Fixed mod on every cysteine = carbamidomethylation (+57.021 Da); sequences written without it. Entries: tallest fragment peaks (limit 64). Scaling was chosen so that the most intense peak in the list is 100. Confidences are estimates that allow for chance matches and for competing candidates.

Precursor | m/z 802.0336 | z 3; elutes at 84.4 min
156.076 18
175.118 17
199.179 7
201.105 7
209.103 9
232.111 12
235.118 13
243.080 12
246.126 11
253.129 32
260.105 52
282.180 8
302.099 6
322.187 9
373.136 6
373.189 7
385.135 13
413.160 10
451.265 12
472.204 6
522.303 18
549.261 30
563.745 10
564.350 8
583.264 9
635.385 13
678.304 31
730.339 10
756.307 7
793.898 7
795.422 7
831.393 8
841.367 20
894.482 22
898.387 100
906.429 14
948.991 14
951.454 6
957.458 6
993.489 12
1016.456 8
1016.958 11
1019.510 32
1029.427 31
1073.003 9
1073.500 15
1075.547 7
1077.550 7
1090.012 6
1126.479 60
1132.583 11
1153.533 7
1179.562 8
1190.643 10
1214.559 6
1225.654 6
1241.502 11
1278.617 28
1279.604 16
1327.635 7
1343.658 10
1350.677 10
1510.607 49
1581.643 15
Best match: VCISILHAPGDDPMGYESSAER - very strong
Molecular formula: C101H158N28O36S2 | Mass error: -1.9 ppm | Share of listed intensity explained: 58% | Backbone bonds with an ion: 12 of 21 | Protein match: Ubiquitin-conjugating enzyme E2 G2 (UBE2G2, P60604) | Taxon: Homo sapiens
Interpreted peaks:
175.118  y1 +R
549.261  y5
678.304  y6 +E
841.367  y7 +Y
898.387  y8 +G
1029.427  y9 +M
1126.479  y10 +P
563.745  y10²⁺
1241.502  y11 +D
1510.607  y14 +PGD
1581.643  y15 +A
1016.456  y19²⁺
1073.003  y20²⁺ +I
260.105  b2 +VC
373.189  b3 +I
894.482  b8
1278.617  b12
232.111  a2
209.103  internal-HA
322.187  internal-LHA
385.135  internal-PGDD
451.265  internal-SILH
1016.958  y19²⁺ M+1
1073.500  y20²⁺ M+1

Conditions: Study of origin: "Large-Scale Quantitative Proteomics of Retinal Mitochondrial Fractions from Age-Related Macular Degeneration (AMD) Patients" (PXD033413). The origin of the sample is Homo sapiens. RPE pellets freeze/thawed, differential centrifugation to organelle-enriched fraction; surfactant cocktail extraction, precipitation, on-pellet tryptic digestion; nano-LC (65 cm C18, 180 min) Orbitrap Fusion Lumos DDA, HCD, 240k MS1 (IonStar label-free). Sample details: material: retinal pigment epithelium, organelle-enriched fraction; clinical group: early AMD (Minnesota Grading System stage 2). The protein sample was treated with trypsin for digestion. Instrument for these spectra: Orbitrap Fusion Lumos.